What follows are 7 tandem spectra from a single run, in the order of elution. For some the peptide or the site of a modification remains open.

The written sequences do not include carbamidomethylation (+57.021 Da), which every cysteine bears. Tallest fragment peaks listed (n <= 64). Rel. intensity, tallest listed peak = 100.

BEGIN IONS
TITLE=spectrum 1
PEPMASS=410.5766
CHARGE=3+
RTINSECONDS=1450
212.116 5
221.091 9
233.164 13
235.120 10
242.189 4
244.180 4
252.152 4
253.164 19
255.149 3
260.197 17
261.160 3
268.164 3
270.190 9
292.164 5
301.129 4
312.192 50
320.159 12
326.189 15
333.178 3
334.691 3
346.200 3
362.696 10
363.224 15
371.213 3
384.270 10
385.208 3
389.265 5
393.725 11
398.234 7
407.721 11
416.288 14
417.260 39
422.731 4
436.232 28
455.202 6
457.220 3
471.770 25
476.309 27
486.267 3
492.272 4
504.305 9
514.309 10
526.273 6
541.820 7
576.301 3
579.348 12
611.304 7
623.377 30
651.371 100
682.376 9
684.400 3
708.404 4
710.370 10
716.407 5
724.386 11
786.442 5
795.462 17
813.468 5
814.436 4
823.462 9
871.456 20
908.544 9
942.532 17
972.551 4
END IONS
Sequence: FLRPHYGVLK, probability 99%
Matched intensity: 53%
Annotation:
  221.091 int(YG)
  233.164 a2
  235.120 int(PH)
  260.197 y2
  261.160 b2
  270.190 int(LR)
  301.129 int(HY)
  320.159 int(YGV)
  326.189 b5^2
  389.265 a3
  407.721 b6^2
  416.288 y4
  417.260 b3
  436.232 b7^2
  455.202 int(PHYG)
  457.220 int(HYGV)
  504.305 int(LRPH)
  514.309 b4
  579.348 y5
  623.377 a5
  651.371 b5
  716.407 y6
  786.442 a6
  813.468 y7
  814.436 b6
  871.456 b7

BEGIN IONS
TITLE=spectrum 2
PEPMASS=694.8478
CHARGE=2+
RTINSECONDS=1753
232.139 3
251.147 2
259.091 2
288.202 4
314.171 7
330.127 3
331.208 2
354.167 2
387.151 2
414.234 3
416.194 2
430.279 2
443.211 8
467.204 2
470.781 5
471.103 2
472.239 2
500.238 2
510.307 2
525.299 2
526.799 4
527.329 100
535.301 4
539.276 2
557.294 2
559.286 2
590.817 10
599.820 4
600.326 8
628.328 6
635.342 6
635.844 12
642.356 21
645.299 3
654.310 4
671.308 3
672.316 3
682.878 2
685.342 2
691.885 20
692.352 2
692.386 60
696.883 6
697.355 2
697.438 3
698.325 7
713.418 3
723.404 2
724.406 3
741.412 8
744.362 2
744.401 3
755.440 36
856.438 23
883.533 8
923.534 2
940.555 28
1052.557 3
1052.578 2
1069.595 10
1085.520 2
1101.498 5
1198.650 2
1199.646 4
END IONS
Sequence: FREPDVQNDLR, probability 90%
Matched intensity: 5%
Annotation:
  288.202 y2
  416.194 b3-17
  500.238 y4-17
  645.299 b5
  744.362 b6
  744.401 y6
  1085.520 y9
  1101.498 b9

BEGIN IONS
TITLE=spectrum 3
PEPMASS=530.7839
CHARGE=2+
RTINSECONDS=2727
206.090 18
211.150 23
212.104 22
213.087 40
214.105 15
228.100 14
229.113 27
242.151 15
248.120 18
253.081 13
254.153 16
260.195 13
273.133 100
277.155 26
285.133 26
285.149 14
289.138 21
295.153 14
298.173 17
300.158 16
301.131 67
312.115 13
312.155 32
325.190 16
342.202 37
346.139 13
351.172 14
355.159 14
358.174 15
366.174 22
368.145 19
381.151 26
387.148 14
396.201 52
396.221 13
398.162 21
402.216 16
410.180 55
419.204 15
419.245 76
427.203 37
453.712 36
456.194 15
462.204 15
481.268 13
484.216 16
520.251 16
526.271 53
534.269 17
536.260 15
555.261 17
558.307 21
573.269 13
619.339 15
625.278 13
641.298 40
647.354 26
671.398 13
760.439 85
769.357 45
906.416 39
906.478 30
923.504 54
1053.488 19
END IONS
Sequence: HYLLDLMR, probability 99%
Matched intensity: 35%
Annotation:
  273.133 a2
  289.138 y2-17
  301.131 b2
  342.202 int(LLD)
  396.201 b3-18
  402.216 y3-17
  419.245 y3
  534.269 y4
  647.354 y5
  760.439 y6
  906.478 y7-17
  923.504 y7

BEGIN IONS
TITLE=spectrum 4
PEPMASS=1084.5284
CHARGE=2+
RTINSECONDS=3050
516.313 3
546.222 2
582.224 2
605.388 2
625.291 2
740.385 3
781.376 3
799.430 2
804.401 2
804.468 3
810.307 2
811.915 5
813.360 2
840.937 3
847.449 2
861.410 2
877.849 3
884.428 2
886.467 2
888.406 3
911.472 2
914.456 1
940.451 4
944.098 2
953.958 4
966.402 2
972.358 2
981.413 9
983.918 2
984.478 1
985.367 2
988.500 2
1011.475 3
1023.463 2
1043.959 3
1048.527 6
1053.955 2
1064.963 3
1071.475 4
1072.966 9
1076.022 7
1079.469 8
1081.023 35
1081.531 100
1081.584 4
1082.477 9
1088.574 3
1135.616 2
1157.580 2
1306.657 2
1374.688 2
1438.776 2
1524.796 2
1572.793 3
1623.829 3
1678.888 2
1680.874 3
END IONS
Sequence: MEVDAPSPIAGSVDPADNIAAK, probability 90%
Matched intensity: 11%
Species: Arabidopsis thaliana
Annotation:
  516.313 y5
  546.222 b5
  799.430 y8
  811.915 y17^2
  847.449 y18^2
  914.456 y9
  940.451 b9
  1011.475 b10
  1076.022 prec-17^2
  1157.580 y12
  1438.776 y15

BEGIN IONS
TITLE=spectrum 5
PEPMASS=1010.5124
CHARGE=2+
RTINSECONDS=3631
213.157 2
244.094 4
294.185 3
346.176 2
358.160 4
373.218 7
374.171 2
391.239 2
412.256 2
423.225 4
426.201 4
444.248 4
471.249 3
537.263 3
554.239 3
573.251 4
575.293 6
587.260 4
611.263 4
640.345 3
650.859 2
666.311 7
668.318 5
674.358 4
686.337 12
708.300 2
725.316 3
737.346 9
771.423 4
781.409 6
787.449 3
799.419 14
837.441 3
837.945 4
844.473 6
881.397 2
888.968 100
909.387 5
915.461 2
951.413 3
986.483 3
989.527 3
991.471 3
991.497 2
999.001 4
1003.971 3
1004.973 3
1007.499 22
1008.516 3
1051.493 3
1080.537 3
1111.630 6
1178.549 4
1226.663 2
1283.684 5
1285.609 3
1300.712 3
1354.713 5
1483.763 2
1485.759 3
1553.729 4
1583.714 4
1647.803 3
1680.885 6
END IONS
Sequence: DQPPVEAGDGPIGLVMAPTR, probability 99%
Matched intensity: 50%
Annotation:
  244.094 b2
  373.218 y3
  423.225 int(PPVE)
  444.248 y4
  537.263 b5
  575.293 y5
  666.311 b6
  674.358 y6
  737.346 b7
  787.449 y7
  844.473 y8
  881.397 a9
  888.968 y18^2
  909.387 b9
  1111.630 y11
  1226.663 y12
  1283.684 y13
  1354.713 y14
  1483.763 y15
  1647.803 b17

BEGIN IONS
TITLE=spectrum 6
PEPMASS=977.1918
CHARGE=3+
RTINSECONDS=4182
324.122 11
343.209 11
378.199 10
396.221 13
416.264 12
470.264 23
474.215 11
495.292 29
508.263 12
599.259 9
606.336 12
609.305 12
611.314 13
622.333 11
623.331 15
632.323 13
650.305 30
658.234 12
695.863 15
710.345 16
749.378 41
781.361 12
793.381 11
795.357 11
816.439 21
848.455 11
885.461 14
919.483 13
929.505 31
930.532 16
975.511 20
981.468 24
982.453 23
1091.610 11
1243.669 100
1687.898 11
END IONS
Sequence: LQDIFAQLGSQSTIALPQVAVVGSQSSGK, probability 90%
Matched intensity: 48%
Annotation:
  378.199 y4
  470.264 b4
  495.292 int(PQVAV)
  622.333 y13^2
  650.305 y7
  749.378 y8
  816.439 b7
  848.455 y9
  919.483 y10
  929.505 b8
  1243.669 y13

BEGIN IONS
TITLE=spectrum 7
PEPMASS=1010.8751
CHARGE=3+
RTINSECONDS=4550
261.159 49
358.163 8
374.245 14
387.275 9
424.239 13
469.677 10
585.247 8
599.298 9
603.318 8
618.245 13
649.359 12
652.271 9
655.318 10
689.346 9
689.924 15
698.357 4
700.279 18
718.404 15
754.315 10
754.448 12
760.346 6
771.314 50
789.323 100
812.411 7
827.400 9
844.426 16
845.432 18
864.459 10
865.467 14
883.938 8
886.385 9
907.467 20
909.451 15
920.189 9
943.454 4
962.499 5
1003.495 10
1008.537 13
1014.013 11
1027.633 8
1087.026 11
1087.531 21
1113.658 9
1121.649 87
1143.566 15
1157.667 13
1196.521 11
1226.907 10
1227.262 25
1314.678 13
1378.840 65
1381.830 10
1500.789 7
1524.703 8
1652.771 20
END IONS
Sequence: ADSDEVTAPPAAAIAGSQPVGVNIAELVLVR, probability 60%; something else, probability 40%
Annotation:
  387.275 y3
  689.924 y13^2
  700.279 b7-18
  771.314 b8-18
  789.323 b8
  886.385 b9
  1121.649 y23^2
  1378.840 y13
  1524.703 b17
  1652.771 b18

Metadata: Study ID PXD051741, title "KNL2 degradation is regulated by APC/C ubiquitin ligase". The sample is from Arabidopsis thaliana. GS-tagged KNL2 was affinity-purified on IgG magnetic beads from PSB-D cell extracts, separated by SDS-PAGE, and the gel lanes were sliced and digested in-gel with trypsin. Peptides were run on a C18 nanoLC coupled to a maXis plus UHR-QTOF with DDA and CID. Sample details: extract: IgG bead affinity purification, in-gel tryptic digest. Proteins were digested with trypsin. The instrument was maXis.